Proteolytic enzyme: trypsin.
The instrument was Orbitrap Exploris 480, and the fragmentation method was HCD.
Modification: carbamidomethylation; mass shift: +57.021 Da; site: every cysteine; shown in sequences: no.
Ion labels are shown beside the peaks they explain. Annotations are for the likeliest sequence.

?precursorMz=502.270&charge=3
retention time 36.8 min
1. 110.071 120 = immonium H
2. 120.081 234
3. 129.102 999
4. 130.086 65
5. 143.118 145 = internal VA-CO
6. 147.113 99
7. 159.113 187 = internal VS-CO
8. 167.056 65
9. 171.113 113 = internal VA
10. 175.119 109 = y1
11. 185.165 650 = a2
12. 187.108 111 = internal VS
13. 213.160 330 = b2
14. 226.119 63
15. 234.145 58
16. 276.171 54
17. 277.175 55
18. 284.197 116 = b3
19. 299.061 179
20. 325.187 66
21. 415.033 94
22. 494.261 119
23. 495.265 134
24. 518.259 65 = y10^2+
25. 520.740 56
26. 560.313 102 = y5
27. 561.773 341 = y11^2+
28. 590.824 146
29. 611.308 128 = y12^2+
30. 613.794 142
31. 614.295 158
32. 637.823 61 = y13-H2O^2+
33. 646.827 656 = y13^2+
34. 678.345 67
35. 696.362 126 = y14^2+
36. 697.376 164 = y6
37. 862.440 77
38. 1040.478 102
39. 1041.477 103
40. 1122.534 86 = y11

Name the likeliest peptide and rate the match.
1. IVAVSSGGHHNSAIR	0.99

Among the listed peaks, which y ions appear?
y1, y5, y6, y10, y11, y12, y13 and y14.

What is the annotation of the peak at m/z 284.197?
The identity of the m/z 284.197 peak is b3: the first 3 residues (IVA), charge 1+.

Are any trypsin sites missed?
No.

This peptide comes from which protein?
Probable oxidoreductase (RL1421, Q1MJE4, Rhizobium johnstonii), residues 152 to 166.